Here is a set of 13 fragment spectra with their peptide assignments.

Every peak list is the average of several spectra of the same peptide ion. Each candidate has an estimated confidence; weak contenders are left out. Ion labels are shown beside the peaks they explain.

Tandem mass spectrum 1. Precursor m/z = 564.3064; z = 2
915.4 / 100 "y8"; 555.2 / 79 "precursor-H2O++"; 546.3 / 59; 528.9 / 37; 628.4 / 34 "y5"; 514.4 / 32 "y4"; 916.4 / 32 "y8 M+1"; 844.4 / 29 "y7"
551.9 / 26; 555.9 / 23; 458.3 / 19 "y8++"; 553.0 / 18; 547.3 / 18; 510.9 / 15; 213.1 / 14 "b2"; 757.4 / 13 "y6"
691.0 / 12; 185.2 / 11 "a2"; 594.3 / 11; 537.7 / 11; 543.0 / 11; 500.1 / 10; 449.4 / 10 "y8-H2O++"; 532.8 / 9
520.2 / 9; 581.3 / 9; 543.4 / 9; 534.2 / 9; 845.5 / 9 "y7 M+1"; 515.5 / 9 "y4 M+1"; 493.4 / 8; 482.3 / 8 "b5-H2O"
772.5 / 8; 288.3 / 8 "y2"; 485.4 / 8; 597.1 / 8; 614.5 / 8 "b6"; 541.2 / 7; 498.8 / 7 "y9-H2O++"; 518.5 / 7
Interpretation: LVASENPEIR - 0.99
Share of listed intensity explained: 55% | Backbone bonds with an ion: 6 of 9 | Protein's organism: Schizosaccharomyces pombe

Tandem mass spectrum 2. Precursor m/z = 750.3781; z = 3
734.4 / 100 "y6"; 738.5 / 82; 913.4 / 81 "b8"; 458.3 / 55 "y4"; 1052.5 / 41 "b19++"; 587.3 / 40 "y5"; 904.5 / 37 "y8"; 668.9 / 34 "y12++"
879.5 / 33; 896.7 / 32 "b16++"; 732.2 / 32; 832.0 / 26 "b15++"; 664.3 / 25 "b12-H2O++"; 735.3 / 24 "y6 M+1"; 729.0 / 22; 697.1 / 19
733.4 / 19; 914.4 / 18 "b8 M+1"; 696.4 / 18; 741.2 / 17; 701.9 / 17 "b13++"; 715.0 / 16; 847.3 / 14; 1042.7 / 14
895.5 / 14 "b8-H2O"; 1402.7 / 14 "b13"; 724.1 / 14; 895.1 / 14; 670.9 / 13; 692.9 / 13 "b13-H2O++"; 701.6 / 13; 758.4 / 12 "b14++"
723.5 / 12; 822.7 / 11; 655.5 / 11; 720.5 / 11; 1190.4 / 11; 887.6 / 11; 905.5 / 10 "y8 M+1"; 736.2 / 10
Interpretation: LAAFM(ox)VTYPSTFGIFEPDVK - 0.90
Share of listed intensity explained: 59% | Backbone bonds with an ion: 7 of 19 | Protein's organism: Schizosaccharomyces pombe

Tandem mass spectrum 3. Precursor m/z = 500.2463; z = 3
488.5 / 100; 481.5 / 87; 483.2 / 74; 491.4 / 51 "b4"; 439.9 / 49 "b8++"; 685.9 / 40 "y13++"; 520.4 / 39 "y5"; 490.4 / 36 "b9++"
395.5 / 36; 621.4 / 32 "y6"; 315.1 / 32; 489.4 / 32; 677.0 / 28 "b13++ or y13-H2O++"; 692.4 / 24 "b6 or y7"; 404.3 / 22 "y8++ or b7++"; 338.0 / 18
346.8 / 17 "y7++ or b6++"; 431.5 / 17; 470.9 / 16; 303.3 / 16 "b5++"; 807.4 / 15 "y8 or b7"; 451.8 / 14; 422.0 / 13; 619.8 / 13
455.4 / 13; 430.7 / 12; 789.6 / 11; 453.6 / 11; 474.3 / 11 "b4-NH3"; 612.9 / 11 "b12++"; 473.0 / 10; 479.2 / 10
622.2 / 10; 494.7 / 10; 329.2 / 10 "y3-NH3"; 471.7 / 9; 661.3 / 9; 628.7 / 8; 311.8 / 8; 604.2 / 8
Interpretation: KPQHNSDATSSAQK - 0.99
Share of listed intensity explained: 41% | Backbone bonds with an ion: 6 of 13 | Protein's organism: Schizosaccharomyces pombe

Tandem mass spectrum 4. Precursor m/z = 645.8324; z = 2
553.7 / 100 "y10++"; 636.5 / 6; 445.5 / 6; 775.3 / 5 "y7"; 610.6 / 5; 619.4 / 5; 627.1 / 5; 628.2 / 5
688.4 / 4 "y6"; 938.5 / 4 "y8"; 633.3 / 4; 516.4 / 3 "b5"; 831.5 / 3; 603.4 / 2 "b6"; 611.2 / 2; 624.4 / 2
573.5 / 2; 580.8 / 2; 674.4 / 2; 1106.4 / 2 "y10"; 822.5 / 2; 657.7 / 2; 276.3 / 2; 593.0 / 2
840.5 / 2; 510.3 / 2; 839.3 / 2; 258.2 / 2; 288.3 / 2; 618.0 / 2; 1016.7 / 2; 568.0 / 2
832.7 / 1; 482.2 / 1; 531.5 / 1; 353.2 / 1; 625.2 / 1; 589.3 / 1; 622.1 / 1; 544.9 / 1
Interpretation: LAPAYSPSIDEK - 0.99
Share of listed intensity explained: 60% | Backbone bonds with an ion: 4 of 11 | Protein's organism: Schizosaccharomyces pombe

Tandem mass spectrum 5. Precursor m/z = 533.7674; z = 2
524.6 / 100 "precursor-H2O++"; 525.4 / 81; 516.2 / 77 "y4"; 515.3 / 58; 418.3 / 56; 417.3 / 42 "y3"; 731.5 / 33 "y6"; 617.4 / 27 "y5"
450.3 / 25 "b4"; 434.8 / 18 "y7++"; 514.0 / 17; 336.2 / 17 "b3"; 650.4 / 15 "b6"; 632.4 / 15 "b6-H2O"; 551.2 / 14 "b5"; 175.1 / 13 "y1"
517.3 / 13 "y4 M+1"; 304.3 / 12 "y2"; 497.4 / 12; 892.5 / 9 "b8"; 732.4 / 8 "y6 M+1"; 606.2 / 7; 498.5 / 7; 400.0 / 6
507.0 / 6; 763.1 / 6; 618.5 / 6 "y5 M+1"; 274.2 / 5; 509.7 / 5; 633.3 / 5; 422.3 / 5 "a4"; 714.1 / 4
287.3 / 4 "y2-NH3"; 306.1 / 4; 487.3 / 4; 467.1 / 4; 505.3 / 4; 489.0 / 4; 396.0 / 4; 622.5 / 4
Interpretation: Q(pyro)SHNTVLER - 0.99
Share of listed intensity explained: 60% | Backbone bonds with an ion: 7 of 8 | Protein's organism: Schizosaccharomyces pombe

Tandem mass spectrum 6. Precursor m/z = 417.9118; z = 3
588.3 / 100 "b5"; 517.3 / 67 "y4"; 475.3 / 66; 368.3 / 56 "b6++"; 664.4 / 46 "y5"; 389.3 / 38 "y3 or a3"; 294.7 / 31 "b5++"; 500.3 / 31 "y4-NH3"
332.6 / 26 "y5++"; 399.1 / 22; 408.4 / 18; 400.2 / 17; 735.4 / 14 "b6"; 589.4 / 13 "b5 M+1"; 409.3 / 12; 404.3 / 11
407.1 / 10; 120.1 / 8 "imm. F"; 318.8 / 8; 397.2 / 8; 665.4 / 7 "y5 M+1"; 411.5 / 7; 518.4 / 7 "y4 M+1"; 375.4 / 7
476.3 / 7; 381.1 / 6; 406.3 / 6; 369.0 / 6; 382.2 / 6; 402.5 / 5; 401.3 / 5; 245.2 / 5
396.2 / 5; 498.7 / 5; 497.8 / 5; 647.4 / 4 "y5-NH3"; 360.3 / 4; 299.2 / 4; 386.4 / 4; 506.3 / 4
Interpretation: RFINGFKIEK - 0.90
Share of listed intensity explained: 63% | Backbone bonds with an ion: 2 of 9 | Protein's organism: Schizosaccharomyces pombe

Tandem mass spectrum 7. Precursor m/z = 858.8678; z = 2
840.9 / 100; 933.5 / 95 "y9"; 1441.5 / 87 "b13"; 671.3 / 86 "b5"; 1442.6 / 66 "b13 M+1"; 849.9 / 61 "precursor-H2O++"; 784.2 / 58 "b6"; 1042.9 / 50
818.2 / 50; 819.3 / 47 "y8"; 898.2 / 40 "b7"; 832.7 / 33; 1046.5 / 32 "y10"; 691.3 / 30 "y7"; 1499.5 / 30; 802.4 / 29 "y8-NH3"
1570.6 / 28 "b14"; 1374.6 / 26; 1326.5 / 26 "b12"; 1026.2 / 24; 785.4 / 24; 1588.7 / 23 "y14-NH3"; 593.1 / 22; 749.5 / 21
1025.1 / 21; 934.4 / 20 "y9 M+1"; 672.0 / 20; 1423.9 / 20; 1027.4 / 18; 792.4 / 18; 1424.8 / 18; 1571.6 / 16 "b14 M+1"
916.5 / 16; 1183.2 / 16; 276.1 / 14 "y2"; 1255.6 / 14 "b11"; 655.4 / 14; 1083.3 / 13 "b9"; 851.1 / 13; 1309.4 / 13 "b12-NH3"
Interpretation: Q(pyro)C(cam)FDHINQGTAADEK - 0.99
Share of listed intensity explained: 59% | Backbone bonds with an ion: 9 of 14 | Protein's organism: Schizosaccharomyces pombe

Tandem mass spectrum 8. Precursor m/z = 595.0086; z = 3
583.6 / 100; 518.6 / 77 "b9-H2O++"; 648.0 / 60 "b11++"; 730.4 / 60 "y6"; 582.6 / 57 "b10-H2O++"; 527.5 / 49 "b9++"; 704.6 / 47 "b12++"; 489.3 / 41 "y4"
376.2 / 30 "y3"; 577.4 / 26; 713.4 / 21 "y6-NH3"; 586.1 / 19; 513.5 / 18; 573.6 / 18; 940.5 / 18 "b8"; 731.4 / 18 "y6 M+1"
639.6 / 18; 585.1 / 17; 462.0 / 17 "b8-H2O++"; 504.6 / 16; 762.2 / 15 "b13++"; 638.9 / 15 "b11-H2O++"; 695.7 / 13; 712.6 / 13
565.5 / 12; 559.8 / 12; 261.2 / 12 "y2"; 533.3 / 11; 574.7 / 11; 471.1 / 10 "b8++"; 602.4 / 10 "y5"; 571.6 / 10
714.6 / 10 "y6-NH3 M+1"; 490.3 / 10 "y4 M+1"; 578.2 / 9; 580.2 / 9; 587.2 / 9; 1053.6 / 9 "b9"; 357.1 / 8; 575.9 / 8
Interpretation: LAIHYLQTLQLIDNK - 0.90
Share of listed intensity explained: 62% | Backbone bonds with an ion: 6 of 14 | Protein's organism: Schizosaccharomyces pombe

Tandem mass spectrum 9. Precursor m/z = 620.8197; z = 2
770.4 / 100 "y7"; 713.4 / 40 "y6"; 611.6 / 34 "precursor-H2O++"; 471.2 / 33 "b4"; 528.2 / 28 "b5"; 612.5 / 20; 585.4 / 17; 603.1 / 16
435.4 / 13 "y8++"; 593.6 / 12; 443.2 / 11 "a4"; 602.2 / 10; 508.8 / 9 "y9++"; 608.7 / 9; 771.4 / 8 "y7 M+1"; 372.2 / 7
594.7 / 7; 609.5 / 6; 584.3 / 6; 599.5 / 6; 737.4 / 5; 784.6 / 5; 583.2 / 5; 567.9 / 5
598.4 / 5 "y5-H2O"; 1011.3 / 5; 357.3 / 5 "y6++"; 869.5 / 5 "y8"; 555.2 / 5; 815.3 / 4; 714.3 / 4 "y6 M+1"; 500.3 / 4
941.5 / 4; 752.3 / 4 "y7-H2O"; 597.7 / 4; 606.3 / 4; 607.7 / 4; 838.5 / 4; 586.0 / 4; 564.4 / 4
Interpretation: Q(pyro)LFVGPPENTR - 0.90
Share of listed intensity explained: 62% | Backbone bonds with an ion: 4 of 10 | Protein's organism: Schizosaccharomyces pombe

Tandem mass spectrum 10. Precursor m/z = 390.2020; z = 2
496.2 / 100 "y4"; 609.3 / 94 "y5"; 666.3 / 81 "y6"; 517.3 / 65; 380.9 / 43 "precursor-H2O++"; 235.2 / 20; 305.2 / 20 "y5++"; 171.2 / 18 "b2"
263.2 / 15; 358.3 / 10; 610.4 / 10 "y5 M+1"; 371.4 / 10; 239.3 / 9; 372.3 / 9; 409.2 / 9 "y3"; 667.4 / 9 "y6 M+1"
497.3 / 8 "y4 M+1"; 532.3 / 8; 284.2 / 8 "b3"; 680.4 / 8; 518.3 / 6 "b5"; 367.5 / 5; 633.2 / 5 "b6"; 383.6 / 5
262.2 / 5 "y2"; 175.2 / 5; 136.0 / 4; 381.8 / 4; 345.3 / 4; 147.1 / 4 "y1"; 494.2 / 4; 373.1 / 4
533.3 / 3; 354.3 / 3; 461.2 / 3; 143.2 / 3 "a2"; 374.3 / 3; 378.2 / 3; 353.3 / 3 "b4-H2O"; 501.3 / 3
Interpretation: LGISM(ox)DK - 0.99
Share of listed intensity explained: 67% | Backbone bonds with an ion: 6 of 6 | Protein's organism: Schizosaccharomyces pombe

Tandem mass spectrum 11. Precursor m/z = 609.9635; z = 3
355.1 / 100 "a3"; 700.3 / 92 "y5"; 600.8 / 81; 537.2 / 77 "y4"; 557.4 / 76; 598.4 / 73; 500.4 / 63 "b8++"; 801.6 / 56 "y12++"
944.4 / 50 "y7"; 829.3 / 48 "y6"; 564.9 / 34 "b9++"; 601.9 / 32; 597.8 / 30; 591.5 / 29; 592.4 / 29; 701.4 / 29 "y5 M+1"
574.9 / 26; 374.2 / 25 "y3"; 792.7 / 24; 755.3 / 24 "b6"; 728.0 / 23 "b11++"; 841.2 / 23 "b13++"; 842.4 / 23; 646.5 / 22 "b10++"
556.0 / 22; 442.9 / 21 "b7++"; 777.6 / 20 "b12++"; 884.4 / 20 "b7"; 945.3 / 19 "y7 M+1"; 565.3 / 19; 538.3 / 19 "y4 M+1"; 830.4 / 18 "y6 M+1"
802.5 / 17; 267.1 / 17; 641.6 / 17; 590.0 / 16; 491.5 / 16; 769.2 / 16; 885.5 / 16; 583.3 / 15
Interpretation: ILREENEDEYYVQK - 0.99
Share of listed intensity explained: 57% | Backbone bonds with an ion: 9 of 13 | Protein's organism: Schizosaccharomyces pombe

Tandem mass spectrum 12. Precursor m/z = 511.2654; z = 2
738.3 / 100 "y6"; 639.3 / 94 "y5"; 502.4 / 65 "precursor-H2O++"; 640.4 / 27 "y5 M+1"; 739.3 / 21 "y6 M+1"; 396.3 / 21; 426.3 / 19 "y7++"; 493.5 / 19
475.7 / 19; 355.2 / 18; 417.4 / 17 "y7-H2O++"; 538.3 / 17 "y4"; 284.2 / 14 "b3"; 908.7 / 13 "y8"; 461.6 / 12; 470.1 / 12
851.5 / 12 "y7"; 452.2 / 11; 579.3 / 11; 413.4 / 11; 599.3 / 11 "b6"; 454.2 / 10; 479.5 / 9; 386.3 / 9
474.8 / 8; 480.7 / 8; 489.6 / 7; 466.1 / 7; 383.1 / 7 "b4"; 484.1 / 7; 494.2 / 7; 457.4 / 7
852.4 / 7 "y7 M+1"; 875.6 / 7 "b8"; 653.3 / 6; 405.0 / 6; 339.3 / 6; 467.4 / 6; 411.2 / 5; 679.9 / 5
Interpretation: LGIVTDEM(ox)K - 0.99
Share of listed intensity explained: 64% | Backbone bonds with an ion: 7 of 8 | Protein's organism: Schizosaccharomyces pombe

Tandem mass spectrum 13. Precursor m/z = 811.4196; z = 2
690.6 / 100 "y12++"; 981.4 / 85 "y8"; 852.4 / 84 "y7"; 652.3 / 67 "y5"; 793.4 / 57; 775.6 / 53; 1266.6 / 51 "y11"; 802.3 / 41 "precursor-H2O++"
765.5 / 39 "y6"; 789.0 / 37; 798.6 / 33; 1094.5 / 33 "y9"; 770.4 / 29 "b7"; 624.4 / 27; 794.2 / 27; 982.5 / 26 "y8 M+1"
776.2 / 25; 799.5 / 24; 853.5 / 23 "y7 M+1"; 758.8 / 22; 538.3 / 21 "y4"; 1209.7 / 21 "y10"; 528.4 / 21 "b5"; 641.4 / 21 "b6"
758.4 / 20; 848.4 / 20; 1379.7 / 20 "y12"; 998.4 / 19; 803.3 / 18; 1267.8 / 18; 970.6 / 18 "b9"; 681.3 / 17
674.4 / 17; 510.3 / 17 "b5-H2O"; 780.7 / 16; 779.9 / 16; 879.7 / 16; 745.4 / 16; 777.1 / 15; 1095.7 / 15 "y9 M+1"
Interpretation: LEIGDLESINYVEK - 0.99
Share of listed intensity explained: 59% | Backbone bonds with an ion: 9 of 13 | Protein's organism: Schizosaccharomyces pombe

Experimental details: The sample originates from Schizosaccharomyces pombe. Tandem mass spectra were obtained by CID. Fragment m/z values are accurate only to about 0.5.